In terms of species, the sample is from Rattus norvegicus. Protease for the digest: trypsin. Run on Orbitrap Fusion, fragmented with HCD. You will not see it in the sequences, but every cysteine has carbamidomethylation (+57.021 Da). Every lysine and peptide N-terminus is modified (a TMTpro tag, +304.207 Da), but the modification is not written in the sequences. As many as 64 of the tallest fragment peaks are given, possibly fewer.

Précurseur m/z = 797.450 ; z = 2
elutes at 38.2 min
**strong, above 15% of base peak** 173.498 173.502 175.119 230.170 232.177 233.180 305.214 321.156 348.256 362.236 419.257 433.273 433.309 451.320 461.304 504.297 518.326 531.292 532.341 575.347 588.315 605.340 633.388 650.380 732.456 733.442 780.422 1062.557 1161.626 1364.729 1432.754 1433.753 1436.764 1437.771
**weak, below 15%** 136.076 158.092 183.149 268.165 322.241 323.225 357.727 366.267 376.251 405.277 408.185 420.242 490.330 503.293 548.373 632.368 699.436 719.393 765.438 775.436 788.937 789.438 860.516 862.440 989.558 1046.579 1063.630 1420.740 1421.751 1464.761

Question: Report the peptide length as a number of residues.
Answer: It has 11 residues.

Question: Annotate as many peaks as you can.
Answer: y1 +R = 175.119; y5 = 605.340; y7 +QE = 862.440; y9 +TV = 1062.557; y10 +V = 1161.626; b1 +Q = 433.273; b2 +V = 532.341; b3 +T = 633.388; b4 +V = 732.456; b5 +Q = 860.516; b6 +E = 989.558; b7 +G = 1046.579; y1-NH3 = 158.092; y2-NH3 = 321.156; y4-NH3 = 531.292; y5-NH3 = 588.315; a1 = 405.277; parent-NH3++ = 788.937; int(GPL) = 268.165; imm. Y = 136.076; cleaved tag = 305.214; parent-NH3++ 13C = 789.438

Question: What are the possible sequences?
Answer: QVTVQEGPLYR
Posterior probability: 99%
Close rivals: none in contention

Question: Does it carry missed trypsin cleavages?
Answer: No.

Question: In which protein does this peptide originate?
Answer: Immunoglobulin superfamily member 3 (Igsf3, A0A8I6AJX2), residues 22 to 32.

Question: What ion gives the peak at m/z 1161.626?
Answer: m/z 1161.626 represents y10, namely the last 10 residues (VTVQEGPLYR), charge 1+.